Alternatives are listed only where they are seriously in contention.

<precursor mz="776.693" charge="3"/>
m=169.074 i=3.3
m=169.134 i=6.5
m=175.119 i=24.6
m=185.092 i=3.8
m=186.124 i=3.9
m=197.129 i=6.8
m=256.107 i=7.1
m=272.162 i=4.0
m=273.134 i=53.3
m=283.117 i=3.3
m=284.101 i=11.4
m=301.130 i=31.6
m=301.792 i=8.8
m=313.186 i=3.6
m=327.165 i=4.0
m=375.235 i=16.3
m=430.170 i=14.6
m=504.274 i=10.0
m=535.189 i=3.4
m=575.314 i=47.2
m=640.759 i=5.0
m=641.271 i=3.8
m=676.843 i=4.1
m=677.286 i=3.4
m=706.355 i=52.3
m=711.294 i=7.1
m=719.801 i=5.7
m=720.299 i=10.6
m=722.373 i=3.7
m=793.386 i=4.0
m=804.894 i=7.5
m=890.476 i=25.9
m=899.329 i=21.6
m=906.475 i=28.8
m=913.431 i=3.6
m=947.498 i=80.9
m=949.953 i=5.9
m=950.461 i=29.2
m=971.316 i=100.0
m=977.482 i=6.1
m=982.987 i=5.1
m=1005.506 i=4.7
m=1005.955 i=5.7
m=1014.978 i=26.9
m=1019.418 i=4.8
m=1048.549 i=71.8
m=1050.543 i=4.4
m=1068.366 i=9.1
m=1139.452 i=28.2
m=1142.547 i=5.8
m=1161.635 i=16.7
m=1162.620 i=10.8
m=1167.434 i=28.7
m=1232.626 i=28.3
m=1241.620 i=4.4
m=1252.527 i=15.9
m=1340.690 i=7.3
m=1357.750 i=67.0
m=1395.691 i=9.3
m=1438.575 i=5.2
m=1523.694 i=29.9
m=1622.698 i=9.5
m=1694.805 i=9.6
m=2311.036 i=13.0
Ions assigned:
175.119 y1
375.235 y3
504.274 y4
575.314 y5
706.355 y6
890.476 y8
947.498 y9
1048.549 y10
1161.635 y11
1357.750 y13
1694.805 y16
949.953 y18++
301.130 b2
430.170 b3
971.316 b8
1068.366 b9
1167.434 b10
1438.575 b13
1622.698 b15
1005.955 y19-NH3++
283.117 b2-H2O
284.101 b2-NH3
273.134 a2
1139.452 a10
169.134 int(PV-CO)
185.092 int(SP)
197.129 int(PV)
272.162 int(LTG)
Possible sequences:
- NWEGFSPDPVLTGIAMAETVR plus a calcium ion in place of two protons (+37.947 Da), site not determined (prob. 90%)
Protein match: Beta-glucosidase cel3A (SMACR_04515, A0A8S8ZR20)
Protein positions: 171-191
Taxon: Sordaria macrospora

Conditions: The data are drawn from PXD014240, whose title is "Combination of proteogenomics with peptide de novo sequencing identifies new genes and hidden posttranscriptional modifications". The biological source of the sample is Sordaria macrospora. The sample: strain: R19027 (wild type); genotype: wild type; genome: PRJNA391581; material: mycelium; time: 7 days; medium: BMM liquid medium; method: trypsin digestion, pH 8. The peptides come from proteins digested with trypsin.